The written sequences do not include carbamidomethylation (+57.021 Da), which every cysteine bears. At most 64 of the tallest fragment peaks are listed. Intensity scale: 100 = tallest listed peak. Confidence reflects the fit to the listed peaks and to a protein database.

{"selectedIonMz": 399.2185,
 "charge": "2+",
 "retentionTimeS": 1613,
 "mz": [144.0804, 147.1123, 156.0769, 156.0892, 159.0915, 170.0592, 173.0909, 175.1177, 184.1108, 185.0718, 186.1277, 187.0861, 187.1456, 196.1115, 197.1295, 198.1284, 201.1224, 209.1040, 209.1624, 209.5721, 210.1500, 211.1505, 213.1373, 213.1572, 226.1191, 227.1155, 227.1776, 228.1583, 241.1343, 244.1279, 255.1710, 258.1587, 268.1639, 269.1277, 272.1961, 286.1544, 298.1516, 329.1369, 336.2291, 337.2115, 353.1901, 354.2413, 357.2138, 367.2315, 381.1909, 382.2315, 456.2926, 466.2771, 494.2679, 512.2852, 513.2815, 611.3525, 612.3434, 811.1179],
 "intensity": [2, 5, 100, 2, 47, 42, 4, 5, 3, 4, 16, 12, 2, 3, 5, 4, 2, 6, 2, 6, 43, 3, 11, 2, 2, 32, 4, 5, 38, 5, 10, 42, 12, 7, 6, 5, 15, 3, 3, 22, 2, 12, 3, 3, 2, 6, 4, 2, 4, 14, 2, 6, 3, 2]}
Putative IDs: {"WVLTAAH": 0.75, "WVITAAH": 0.25}
Precursor neutral mass: 796.422 Da
Explained peaks, taking the likeliest candidate:
y1	156.0769
y2	227.1155
y3	298.1516
y5	512.2852
y6	611.3525
b2	286.1544
y2-H2O	209.1040
y4-H2O	381.1909
y5-H2O	494.2679
a2	258.1587
TA internal	173.0909
TAA-H2O internal	226.1191
TAA internal	244.1279
LTAA internal	357.2138
imm. W	159.0915

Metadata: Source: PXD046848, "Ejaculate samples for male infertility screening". Origin (species): Homo sapiens. Experimental condition: material: seminal plasma; clinical group: healthy normozoospermic fertile. Digest: trypsin. The measurements were made on Q Exactive HF.